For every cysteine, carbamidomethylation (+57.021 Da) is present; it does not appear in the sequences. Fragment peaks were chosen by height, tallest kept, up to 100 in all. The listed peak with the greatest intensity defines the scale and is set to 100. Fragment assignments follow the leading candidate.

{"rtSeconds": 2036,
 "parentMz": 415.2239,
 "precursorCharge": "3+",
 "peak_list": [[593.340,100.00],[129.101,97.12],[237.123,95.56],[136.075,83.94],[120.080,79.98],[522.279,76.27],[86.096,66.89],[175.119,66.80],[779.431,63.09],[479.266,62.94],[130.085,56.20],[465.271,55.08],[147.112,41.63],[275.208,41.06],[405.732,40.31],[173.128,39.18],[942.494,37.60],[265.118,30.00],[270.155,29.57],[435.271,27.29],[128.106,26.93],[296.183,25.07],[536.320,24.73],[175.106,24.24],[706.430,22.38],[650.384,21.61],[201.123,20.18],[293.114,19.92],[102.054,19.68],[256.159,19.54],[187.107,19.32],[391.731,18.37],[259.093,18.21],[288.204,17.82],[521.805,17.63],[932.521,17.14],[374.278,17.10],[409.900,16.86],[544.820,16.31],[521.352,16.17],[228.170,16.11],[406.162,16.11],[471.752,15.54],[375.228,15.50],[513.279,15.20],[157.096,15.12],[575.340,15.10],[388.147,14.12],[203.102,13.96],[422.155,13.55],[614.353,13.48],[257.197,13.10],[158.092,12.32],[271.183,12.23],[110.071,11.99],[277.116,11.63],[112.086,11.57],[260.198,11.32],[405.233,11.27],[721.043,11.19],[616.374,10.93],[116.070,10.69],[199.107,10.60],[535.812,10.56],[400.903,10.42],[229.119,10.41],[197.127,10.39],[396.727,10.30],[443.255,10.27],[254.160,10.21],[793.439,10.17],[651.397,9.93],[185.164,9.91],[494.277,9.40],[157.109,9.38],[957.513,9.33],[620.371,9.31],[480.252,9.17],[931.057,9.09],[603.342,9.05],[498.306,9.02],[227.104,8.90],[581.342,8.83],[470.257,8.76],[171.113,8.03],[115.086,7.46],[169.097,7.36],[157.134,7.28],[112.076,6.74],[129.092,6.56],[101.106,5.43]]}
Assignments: 147.112 y1; 275.208 y2; 374.278 y3; 521.352 y4; 650.384 y5; 779.431 y6; 942.494 y7; 471.752 y7²⁺; 522.279 y8²⁺; 201.123 b2; 129.101 y1-H2O; 130.085 y1-NH3; 257.197 y2-H2O; 173.128 a2; 406.162 int EEF; 422.155 int YEE; 101.106 immonium K; 102.054 immonium E; 120.080 immonium F; 136.075 immonium Y
Top candidate: VTTYEEFVKK (prob. 99%)
PTMs: none; Elemental formula: C58H90N12O18; Backbone bonds with an ion: 8 of 9; Protein: Splicing factor Cactin (TGME49_244380, S8GPP8); Residues: 530-539; Species: Toxoplasma gondii; Observed mass: 1242.650 Da

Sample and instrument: Organism: Toxoplasma gondii ME49. The sample: strain: ME49; extract: in-gel tryptic digest. Enzymatic digestion was performed using trypsin. Acquisition was done on Orbitrap Eclipse.